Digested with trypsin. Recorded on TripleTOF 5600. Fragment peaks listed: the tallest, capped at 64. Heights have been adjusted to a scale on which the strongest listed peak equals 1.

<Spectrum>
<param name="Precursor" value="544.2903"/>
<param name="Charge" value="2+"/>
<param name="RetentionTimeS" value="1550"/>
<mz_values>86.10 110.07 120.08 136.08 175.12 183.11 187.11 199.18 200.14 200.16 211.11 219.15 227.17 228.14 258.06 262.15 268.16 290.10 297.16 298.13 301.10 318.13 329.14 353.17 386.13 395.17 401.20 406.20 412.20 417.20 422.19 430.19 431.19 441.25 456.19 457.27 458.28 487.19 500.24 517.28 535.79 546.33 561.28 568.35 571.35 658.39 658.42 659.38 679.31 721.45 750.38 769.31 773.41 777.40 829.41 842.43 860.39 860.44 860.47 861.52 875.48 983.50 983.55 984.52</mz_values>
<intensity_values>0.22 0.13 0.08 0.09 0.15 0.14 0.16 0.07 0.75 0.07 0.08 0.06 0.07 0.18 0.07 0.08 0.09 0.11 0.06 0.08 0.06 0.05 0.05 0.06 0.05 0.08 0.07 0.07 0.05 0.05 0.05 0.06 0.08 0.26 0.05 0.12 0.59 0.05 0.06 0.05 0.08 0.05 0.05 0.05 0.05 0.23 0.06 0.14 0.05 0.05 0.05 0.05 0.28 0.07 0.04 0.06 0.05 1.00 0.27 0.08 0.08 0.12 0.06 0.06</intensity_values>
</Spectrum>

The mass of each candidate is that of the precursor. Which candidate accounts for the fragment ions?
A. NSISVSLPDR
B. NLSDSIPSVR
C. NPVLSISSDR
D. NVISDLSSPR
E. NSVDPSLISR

Chosen: B (NLSDSIPSVR). Match counts for b and y ions: 2 for A, 8 for B, 2 for C, 1 for D and 2 for E.

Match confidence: 99%
Peak assignments: 86.10 immonium L/I, 175.12 y1, 200.14 a2, 211.11 b2-NH3, 228.14 b2, 298.13 b3-NH3, 430.19 b4, 441.25 y4-NH3, 458.28 y4, 571.35 y5, 658.39 y6, 773.41 y7, 842.43 y8-H2O, 860.44 y8